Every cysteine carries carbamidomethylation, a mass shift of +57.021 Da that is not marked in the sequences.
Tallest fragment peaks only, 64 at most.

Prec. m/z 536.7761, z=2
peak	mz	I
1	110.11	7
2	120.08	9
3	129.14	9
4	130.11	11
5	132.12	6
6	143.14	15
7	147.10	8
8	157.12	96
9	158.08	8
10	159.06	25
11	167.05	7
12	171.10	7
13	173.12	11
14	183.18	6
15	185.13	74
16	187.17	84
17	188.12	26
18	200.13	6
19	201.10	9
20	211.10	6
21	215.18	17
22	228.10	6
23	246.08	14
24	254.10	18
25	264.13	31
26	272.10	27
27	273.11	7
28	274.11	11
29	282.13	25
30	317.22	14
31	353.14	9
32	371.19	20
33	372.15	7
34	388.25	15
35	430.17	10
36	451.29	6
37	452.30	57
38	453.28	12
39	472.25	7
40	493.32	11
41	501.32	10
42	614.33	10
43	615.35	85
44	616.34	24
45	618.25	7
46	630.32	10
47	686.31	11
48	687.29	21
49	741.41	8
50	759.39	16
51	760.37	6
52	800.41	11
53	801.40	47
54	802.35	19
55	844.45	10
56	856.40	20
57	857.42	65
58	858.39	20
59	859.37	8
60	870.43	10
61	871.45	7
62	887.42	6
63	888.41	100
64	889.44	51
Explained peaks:
185.13  y1 +R[+10.0083]
282.13  y2 +P
452.30  y4 +GI
615.35  y5 +Y
801.40  y6 +W
888.41  y7 +S
493.32  y8++ +P
272.10  b3 +SPS
264.13  y2-H2O
167.05  b2-H2O
254.10  b3-H2O
157.12  a2
430.17  a4
870.43  b8-H2O or y7-H2O
159.06  imm. W
453.28  y4 13C
616.34  y5 13C
802.35  y6 13C
889.44  y7 13C
First choice: SPSWYGIPR[+10.0083] (prob. 99%)
Modifications: a heavy SILAC label on R9 | Precursor error: -0.0 ppm | Share of listed intensity explained: 55% | Bonds covered: 7 of 8 | Source protein: General transcription factor II-I (GTF2I, P78347) | Position in protein: 515-523 | Observed mass: 1071.538 Da

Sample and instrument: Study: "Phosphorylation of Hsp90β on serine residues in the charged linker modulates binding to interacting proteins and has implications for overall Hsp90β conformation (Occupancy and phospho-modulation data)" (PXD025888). Origin (species): Homo sapiens. The instrument in this experiment was Orbitrap Fusion. Fragment masses are of low resolution, good to about 0.5 m/z.